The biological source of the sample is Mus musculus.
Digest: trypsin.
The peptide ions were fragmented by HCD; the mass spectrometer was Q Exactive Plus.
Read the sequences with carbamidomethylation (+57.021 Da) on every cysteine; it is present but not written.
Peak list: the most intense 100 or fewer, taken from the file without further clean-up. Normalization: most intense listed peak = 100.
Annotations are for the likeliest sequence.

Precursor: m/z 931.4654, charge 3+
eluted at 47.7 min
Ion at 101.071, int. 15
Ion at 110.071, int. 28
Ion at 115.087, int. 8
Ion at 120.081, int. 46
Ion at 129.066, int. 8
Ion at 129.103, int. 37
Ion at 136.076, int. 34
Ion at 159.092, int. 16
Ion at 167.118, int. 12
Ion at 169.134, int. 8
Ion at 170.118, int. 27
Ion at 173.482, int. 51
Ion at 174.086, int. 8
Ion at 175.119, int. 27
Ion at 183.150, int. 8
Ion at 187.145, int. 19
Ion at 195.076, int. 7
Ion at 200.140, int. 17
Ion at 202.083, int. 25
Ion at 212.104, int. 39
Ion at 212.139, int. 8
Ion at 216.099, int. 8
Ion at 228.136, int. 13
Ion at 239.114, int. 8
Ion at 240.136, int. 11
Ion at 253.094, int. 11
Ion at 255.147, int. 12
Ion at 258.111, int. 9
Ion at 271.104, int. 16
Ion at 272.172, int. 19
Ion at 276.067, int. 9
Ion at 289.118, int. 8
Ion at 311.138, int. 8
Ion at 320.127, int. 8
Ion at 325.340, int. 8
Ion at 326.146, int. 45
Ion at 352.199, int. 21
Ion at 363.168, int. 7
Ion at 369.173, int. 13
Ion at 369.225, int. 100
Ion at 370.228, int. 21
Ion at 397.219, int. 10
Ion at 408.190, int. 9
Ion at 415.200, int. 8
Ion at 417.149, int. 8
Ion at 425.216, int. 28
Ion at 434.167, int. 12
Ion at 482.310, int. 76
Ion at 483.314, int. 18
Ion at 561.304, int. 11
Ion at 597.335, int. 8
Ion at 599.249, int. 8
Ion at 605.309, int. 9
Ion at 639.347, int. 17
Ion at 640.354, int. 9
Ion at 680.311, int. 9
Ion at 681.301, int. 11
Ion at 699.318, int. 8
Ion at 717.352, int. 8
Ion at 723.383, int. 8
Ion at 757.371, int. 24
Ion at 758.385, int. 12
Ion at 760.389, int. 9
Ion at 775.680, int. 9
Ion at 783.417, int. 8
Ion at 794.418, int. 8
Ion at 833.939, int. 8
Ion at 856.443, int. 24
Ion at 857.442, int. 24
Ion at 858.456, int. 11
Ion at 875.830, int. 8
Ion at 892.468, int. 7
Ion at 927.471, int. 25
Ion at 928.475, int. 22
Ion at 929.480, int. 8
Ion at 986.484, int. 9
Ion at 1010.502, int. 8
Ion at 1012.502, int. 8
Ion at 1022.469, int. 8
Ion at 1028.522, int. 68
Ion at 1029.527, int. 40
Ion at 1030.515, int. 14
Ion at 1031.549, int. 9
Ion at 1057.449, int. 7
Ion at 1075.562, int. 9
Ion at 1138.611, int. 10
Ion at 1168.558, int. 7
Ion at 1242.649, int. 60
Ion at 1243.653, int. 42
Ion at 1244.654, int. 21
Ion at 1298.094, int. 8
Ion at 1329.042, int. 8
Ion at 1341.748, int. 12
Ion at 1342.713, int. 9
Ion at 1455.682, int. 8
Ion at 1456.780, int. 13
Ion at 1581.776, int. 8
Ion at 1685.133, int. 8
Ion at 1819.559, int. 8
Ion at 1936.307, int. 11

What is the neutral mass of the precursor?
The value is 2791.374 Da, the product of (m/z − 1.00728) and 3.

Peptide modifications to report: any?
Yes. Modification(s): hydroxyisobutyrylation on K14.

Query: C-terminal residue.
R, arginine.

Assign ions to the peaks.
[(175.119, "y1 +R"), (272.172, "y2 +P"), (369.225, "y3 +P"), (482.310, "y4 +I"), (597.335, "y5 +D"), (757.371, "y6 +C"), (856.443, "y7 +V"), (927.471, "y8 +A"), (1028.522, "y9 +T"), (1242.649, "y10 +K(+86.04)"), (833.939, "y14^2"), (202.083, "b2 +NS"), (289.118, "b3 +S"), (599.249, "b5 +YF"), (255.147, "y2-17"), (352.199, "y3-17"), (1010.502, "y9-18"), (271.104, "b3-18"), (434.167, "b4-18"), (680.311, "b6-18"), (681.301, "b6-17"), (174.086, "a2"), (212.104, "int. PN"), (276.067, "int. CD"), (311.138, "int. YF"), (326.146, "int. PNN"), (415.200, "int. VEW"), (425.216, "int. PNNV"), (639.347, "int. PNNVK(+86.04)"), (120.081, "Imm-F"), (136.076, "Imm-Y"), (159.092, "Imm-W"), (370.228, "y3 iso1"), (483.314, "y4 iso1"), (640.354, "int. PNNVK(+86.04) iso1"), (857.442, "y7 iso1"), (928.475, "y8 iso1"), (929.480, "y8 iso2"), (1029.527, "y9 iso1"), (1243.653, "y10 iso1"), (1244.654, "y10 iso2")]

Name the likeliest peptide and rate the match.
NSSYFVEWIPNNVK(+86.04)TAVCDIPPR
Estimated confidence: 90%

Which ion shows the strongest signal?
The m/z 369.225 peak is y3, meaning the last 3 residues (PPR), charge 1+.

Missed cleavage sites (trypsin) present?
None.